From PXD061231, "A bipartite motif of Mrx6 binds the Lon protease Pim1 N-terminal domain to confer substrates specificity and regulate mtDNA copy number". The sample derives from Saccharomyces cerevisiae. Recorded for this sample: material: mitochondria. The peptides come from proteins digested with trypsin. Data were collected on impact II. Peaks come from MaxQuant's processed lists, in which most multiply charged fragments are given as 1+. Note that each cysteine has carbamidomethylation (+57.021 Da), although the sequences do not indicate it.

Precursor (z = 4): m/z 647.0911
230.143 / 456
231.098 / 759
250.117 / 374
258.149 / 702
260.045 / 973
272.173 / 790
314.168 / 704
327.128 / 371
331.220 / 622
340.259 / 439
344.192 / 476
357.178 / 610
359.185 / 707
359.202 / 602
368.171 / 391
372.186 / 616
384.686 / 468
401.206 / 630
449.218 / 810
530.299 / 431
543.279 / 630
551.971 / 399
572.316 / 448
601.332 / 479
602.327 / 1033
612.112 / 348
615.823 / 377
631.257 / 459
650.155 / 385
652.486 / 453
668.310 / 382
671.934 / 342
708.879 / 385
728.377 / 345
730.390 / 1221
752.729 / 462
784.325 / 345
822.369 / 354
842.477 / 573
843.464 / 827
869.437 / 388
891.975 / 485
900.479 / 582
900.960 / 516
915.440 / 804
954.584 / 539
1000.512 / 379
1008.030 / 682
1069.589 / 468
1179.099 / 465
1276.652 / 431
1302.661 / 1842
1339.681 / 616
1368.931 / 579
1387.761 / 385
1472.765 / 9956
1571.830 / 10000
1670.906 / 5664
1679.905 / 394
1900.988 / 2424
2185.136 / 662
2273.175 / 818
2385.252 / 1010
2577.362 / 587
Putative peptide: AELSGLNTEVVGIEDIEKLEDRR (prob. 99%)
Mods: none
Theoretical neutral mass: 2584.3344 Da
Share of listed intensity explained: 60%
Cleavages seen: 11 of 22
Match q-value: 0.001
Source protein: Small ribosomal subunit protein uS15m (MRPS28, P21771)
Position in protein: 113-135
Residues the ladder does not order: A1-E2, G5-L6, G12-I13, E14-D21
Peak assignments: 1571.830 (y13) | 1472.765 (y12) | 1670.906 (y14) | 1900.988 (y16) | 1302.661 (y10) | 2385.252 (y21) | 915.440 (b9) | 231.098 (TE internal) | 314.168 (b3) | 1008.030 (y17^2) | 2185.136 (y19) | 401.206 (b4) | 331.220 (y2) | 372.186 (SGLN internal) | 900.479 (y15^2) | 891.975 (y15-NH3^2) | 728.377 (y12-NH3^2)